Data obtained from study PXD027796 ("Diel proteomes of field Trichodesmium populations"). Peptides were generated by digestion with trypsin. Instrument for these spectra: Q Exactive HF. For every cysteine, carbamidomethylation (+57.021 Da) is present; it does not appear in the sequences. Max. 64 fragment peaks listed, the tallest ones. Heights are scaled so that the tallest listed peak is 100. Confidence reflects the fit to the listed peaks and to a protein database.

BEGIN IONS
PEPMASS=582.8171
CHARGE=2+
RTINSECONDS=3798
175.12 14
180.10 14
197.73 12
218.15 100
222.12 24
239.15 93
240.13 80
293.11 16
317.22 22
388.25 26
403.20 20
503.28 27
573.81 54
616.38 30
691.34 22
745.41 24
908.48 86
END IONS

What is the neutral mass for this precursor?
Applying (m/z − 1.00728) × 2 yields 1163.620 Da.

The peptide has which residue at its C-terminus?
K, that is, lysine.

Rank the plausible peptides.
QKYEIDGLAK
Reliability: 0.99
Alternatives: nothing close

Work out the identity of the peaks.
m/z 218.15: y2
m/z 239.15: b2-H2O
m/z 240.13: b2-NH3
m/z 293.11: YE internal
m/z 388.25: y4
m/z 403.20: b3-NH3
m/z 503.28: y5
m/z 573.81: prec-H2O++
m/z 616.38: y6
m/z 745.41: y7
m/z 908.48: y8

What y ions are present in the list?
y2, y4, y5, y6, y7 and y8.

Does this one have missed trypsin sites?
Yes, 1: after K2.